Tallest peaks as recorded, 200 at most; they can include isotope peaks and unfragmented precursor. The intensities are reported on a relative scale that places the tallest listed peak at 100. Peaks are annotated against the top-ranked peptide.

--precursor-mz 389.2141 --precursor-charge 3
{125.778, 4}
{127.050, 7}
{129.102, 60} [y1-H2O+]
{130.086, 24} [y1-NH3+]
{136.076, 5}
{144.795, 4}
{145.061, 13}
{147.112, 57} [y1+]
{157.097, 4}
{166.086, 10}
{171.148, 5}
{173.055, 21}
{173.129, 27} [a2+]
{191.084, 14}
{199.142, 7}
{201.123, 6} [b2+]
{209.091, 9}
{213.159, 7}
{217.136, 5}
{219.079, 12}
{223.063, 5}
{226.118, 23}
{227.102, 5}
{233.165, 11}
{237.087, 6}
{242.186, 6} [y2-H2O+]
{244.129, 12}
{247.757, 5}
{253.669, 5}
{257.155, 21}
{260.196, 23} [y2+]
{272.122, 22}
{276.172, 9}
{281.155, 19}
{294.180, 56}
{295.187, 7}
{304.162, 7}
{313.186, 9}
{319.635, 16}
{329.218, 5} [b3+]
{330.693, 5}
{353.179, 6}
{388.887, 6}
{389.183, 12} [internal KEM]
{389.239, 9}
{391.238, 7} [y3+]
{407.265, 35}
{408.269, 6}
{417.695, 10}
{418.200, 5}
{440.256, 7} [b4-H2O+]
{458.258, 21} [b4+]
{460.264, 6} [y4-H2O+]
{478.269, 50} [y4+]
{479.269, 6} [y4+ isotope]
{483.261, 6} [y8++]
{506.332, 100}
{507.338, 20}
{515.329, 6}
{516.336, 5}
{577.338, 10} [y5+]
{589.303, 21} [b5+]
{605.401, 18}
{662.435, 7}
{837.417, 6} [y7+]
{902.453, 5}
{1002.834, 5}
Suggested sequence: SLKEMVSMLK
Reliability: firm, 99%
Close rivals: none in contention
Elemental formula: C50H92N12O15S2
Monoisotopic mass: 1164.6247 Da
Mass error: -3.6 ppm
Order not shown by the fragments: S1-L2
Probable second peptide in the scan: DGVVLFK/2 at m/z 389.23, with b2+ 173.055, b3+ 272.122, y2+ 294.180, y3+ 407.265, y4+ 506.332, y5+ 605.401

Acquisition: The sample derives from Cricetulus griseus. Experimental condition: strain: CHO-K1 (monoclonal antibody producing); material: cells; medium: SFM-II; treatment: temperature shift to 31 °C. Cleaved with trypsin. Precursors were fragmented using HCD; instrument: Orbitrap Eclipse.